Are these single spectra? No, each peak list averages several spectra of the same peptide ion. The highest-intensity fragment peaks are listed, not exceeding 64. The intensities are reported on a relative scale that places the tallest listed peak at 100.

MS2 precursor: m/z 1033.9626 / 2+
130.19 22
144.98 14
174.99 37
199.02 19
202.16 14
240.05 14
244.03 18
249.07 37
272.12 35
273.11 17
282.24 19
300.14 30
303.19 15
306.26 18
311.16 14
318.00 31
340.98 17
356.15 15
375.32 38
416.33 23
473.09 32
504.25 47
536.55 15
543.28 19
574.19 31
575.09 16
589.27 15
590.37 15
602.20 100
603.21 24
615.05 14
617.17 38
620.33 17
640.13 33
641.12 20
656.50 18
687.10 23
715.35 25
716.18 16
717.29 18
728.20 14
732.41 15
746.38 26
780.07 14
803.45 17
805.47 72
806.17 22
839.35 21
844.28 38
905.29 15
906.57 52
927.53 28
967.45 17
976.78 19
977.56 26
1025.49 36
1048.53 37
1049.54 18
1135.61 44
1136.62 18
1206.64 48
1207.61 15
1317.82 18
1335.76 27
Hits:
- QHS[+79.9663]GEIEASAATPYELQR (0.99)
Mods: phosphorylation on S3 | Formula: C84H132N25O34P | Explained intensity: 43% | Bonds covered: 10 of 17 | Source protein: Large ribosomal subunit protein P3 (RPP3A, O24413) | Position in protein: 19-36 | Organism: Zea mays | Order taken from the database: Q1-I6, P13-E15
Peak assignments: {"174.99": "y1", "303.19": "y2", "416.33": "y3", "805.47": "y6", "906.57": "y7", "977.56": "y8", "1048.53": "y9", "1135.61": "y10", "1206.64": "y11", "1335.76": "y12", "732.41": "b6", "249.07": "b2-17", "473.09": "b4-17", "602.20": "b5-17", "715.35": "b6-17", "844.28": "b7-17", "603.21": "b5-17 isotope", "1049.54": "y9 isotope", "1136.62": "y10 isotope", "1207.61": "y11 isotope"}

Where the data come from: The sample derives from Zea mays. Peptides were fragmented with HCD. Fragments were measured at unit resolution, so match them within 0.5 m/z.